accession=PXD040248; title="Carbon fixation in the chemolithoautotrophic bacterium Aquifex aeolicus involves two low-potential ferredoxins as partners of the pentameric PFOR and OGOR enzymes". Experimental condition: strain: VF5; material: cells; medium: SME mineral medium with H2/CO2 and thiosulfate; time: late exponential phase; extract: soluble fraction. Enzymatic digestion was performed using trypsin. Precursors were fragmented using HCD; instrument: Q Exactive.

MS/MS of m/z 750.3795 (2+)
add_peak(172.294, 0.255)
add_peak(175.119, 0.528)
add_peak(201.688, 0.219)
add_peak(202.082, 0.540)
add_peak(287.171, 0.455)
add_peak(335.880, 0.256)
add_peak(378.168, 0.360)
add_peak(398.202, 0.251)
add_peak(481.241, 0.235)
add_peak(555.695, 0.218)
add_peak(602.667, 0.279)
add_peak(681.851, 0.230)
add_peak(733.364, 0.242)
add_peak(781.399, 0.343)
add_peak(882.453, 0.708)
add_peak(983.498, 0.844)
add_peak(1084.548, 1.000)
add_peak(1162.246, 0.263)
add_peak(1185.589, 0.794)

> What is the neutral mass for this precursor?
Evaluating 2 × (m/z − 1.00728) gives 1498.744 Da.

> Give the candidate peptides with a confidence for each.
{"SGGLTTTTAEMFKR": 0.99}

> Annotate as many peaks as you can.
ion	m/z
y1	175.119
b3	202.082
b5-H2O	398.202
y6	781.399
y7	882.453
y8	983.498
y9	1084.548
y10	1185.589

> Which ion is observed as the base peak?
Ion: y9. m/z: 1084.548. Corresponds to the last 9 residues (TTTAEMFKR), charge 1+.

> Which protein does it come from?
Succinyl-CoA ligase alpha subunit (sucD1, O67729), residues 190 to 203.

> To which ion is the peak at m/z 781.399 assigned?
The ion at m/z 781.399 is y6, corresponding to the last 6 residues (AEMFKR), charge 1+.

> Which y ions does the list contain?
y1, y6, y7, y8, y9 and y10.